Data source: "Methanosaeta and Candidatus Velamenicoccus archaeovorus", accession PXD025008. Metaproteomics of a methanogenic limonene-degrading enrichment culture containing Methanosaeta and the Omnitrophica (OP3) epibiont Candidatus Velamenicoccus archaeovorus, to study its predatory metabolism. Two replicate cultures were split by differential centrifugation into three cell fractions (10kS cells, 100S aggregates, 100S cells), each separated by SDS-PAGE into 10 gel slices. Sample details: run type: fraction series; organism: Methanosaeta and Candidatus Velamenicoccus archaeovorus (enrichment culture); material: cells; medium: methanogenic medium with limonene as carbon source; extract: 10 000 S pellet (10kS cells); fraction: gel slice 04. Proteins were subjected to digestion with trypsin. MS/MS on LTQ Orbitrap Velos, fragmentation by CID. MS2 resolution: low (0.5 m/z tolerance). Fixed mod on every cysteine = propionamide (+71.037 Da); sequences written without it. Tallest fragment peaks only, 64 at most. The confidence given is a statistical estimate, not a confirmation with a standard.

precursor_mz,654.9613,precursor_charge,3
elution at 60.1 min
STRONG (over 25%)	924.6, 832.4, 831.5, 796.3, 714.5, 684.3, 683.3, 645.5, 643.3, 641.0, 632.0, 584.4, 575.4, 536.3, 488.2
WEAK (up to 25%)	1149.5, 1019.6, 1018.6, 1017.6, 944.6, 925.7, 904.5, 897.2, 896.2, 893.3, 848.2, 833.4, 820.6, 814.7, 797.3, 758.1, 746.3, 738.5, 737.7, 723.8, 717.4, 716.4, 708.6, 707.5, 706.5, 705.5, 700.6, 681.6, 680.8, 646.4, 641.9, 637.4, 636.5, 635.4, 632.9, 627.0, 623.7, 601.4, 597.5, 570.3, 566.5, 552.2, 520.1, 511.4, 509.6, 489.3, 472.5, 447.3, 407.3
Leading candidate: ESDRM(ox)EFQQLFETMR (very strong)
Elemental formula: C82H127N23O29S2
Calculated mass: 1961.8611 Da
Precursor error: +0.5 ppm
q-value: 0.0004
Observed mass: 1961.862 Da
Order not fixed by the main ion series: E1-R4, M5-Q8, T13-R15
Matched peaks: y3 (407.3), y4 (536.3), y5 (683.3), y6 (796.3), y7 (924.6), y11++ (738.5), b4 (488.2), b9++ (584.4), b10++ (641.0), b11++ (714.5), b6-H2O (746.3), b7-H2O (893.3), b8-H2O++ (511.4), b9-H2O (1149.5), b9-H2O++ (575.4), b10-H2O++ (632.0), b11-H2O++ (705.5), b4 isotope (489.3), y5 isotope (684.3), y6 isotope (797.3), y7 isotope (925.7)